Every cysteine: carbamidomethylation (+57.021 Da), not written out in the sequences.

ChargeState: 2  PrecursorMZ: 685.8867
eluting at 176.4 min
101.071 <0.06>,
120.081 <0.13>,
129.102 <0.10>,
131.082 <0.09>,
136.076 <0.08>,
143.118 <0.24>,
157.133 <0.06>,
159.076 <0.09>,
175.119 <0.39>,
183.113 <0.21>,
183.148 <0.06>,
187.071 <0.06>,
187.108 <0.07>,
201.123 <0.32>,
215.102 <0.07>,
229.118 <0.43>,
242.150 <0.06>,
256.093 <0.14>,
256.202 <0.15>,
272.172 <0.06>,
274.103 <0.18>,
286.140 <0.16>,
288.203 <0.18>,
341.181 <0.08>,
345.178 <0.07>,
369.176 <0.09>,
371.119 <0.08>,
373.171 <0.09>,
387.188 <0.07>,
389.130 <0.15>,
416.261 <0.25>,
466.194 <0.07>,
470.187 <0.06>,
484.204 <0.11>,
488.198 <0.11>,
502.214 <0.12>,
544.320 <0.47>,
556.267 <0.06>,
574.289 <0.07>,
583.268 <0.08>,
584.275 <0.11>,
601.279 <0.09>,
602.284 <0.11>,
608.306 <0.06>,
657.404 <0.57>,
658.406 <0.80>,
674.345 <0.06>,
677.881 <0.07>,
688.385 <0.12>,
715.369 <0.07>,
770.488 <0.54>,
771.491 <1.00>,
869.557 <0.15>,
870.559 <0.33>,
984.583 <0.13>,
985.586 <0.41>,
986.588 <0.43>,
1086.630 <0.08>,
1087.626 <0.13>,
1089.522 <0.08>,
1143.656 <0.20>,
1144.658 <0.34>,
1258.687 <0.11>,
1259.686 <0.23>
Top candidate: LDGTDVLLQQLR
Assignment confidence: 99%
Alternatives: none found
Mods: none; Elemental formula: C59H103N17O20; Calculated monoisotopic mass: 1369.7565 Da; Mass error: +1.7 ppm; Intensity explained: 41%; Bond coverage: 10 of 11; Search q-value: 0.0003; Neutral mass: 1369.759 Da; Residues whose order the peaks leave open: L1-D2
Peak labels: 101.07 [imm Q]; 175.12 [y1]; 201.12 [a2]; 229.12 [b2]; 256.09 [internal DGT-H2O]; 274.10 [internal DGT]; 286.14 [b3]; 288.20 [y2]; 369.18 [b4-H2O]; 373.17 [internal GTDV]; 387.19 [b4]; 389.13 [internal DGTD]; 416.26 [y3]; 484.20 [b5-H2O]; 502.21 [b5]; 544.32 [y4]; 583.27 [b6-H2O]; 601.28 [b6]; 657.40 [y5]; 770.49 [y6]; 869.56 [y7]; 984.58 [y8]

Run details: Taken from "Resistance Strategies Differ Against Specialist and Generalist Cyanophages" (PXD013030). The sample: organism: Synechococcus; treatment: cyanophage infection. Cleavage enzyme: trypsin. Fragmentation was carried out by HCD, with Q Exactive as the instrument.